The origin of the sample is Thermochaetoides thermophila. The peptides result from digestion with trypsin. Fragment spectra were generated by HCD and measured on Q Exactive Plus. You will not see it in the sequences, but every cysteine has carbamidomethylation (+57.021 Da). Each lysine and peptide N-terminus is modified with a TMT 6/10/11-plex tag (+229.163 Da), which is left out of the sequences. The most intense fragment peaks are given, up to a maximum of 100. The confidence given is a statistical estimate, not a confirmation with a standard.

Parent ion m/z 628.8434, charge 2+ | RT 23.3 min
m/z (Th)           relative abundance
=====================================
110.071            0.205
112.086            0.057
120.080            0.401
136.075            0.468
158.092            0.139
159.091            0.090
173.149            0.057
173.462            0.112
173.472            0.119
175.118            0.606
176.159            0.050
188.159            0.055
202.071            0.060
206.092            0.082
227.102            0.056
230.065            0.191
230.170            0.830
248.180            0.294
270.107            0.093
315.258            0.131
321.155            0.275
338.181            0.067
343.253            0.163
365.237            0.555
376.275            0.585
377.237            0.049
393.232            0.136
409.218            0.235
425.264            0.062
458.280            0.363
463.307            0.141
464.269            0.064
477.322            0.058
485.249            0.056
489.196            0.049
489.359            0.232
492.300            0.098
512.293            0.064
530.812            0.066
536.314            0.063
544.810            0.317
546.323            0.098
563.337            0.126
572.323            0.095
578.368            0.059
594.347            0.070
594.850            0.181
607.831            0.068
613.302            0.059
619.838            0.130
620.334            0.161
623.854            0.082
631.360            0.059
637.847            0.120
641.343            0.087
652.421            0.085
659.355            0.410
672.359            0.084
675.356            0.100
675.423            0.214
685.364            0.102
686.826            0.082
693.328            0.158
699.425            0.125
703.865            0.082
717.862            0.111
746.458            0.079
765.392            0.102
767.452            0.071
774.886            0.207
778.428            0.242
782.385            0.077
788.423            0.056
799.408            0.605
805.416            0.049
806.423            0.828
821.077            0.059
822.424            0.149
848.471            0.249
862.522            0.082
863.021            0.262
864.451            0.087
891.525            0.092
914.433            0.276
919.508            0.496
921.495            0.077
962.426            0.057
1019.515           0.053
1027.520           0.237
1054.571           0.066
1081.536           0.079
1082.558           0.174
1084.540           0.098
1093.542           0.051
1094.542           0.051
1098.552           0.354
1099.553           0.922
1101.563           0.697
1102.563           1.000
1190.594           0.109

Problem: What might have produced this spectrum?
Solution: LDNSFIYR 99%

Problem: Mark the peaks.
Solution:
- intact tag, 230.17
- b5, 806.42
- y1, 175.12
- y6, 799.41
- b6, 919.51
- imm(Y), 136.08
- b4, 659.36
- imm(F), 120.08
- b2, 458.28
- y7, 914.43
- y2-NH3, 321.16
- a5, 778.43
- b1, 343.25
- precursor-NH3++, 620.33
- y1-NH3, 158.09
- a1, 315.26
- precursor-H2O++, 619.84
- y5, 685.36
- b3, 572.32
- b4-H2O, 641.34
- y6-NH3, 782.39
- y2, 338.18
- a4, 631.36
- imm(R-NH3), 112.09

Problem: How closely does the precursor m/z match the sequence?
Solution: Since the calculated m/z is 628.8455, the error works out to -3.3 ppm.

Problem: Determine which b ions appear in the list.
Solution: b1, b2, b3, b4, b5 and b6.

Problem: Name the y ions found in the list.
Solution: y1, y2, y5, y6 and y7.

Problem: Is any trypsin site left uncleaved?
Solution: No missed sites.